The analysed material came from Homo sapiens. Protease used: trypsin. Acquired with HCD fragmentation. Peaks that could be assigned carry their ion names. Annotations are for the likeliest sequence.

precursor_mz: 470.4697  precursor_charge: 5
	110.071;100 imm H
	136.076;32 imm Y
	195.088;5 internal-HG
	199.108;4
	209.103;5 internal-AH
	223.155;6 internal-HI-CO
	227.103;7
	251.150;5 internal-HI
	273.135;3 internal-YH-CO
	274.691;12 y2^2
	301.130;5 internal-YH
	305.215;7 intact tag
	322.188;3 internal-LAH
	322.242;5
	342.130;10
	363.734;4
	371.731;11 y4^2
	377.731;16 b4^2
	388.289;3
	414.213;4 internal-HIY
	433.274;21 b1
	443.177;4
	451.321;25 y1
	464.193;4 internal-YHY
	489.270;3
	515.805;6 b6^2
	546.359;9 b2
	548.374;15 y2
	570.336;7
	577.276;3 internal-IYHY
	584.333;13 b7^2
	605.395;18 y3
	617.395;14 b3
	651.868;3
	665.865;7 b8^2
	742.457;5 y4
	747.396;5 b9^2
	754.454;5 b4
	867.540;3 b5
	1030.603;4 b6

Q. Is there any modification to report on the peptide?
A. Yes. To be listed: a TMTpro tag on the N-terminus and a TMTpro tag on K14.

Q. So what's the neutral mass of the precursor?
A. The calculation (m/z − 1.00728) × 5 returns 2347.312 Da.

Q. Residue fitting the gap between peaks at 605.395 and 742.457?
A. gap=137.062; residue=histidine (H); residue mass=137.059

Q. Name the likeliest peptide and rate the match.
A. {"(+304.21)-QLAHIYHYYIHGPK(+304.21)": "very high"}

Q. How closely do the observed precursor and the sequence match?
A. The error is +1.5 ppm, given a calculated m/z of 470.4690.

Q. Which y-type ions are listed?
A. y1, y2, y3 and y4.

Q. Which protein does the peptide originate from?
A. Structural maintenance of chromosomes flexible hinge domain-containing protein 1 (SMCHD1, A6NHR9), residues 345 to 358.

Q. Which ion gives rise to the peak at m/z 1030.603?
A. m/z 1030.603 corresponds to b6, i.e. the first 6 residues (QLAHIY), charge 1+.